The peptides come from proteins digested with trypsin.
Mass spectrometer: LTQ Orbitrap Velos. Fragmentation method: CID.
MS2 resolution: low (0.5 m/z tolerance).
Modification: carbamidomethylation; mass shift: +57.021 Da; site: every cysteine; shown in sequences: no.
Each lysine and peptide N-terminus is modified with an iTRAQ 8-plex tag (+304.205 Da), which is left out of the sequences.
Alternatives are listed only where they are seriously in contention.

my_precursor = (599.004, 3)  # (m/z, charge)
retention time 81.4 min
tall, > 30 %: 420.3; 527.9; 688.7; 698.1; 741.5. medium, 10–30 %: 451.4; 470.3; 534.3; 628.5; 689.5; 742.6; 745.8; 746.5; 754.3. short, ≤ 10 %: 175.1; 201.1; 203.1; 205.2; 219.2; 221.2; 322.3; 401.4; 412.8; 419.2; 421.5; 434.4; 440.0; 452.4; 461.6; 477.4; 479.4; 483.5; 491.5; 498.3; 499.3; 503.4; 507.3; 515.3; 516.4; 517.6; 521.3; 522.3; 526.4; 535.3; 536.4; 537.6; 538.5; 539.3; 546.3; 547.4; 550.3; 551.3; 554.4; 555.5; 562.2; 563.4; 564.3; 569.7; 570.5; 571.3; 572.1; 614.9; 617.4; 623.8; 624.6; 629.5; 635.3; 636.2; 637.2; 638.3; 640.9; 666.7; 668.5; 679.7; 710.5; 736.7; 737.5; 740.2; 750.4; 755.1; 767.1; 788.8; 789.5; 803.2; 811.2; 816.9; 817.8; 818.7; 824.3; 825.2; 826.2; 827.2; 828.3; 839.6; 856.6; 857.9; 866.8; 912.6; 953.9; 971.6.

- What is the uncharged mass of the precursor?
  It comes to 1793.990 Da, via (m/z − 1.00728) × 3.

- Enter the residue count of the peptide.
  Residues: 12.

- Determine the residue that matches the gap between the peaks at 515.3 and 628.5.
  The residue matching the gap of 113.2 is leucine or isoleucine (L/I), residue mass 113.1.

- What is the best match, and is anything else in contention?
  1) DTFRDDLLNLLR	0.99

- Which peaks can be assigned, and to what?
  {"688.7": "y11(2+)", "420.3": "b1", "698.1": "b9(2+)", "527.9": "b6(2+)", "741.5": "y6", "742.6": "y6 iso1", "754.3": "b10(2+)", "628.5": "y5", "470.3": "b5(2+)", "745.8": "b10-H2O(2+) or b10-NH3(2+)", "640.9": "b8(2+)", "856.6": "y7", "515.3": "y4", "521.3": "b2", "971.6": "y8", "503.4": "b2-H2O", "629.5": "y5 iso1", "175.1": "y1", "668.5": "b3", "401.4": "y3", "516.4": "y4 iso1"}

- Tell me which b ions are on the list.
  b1, b2, b3, b5, b6, b8, b9 and b10.

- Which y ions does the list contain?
  y1, y3, y4, y5, y6, y7, y8 and y11.

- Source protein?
  Unconventional myosin-X (Myo10, D3ZJP6, Rattus norvegicus), residues 566 to 577.

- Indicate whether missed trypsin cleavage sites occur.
  Cleavage was missed after R4, for a total of 1.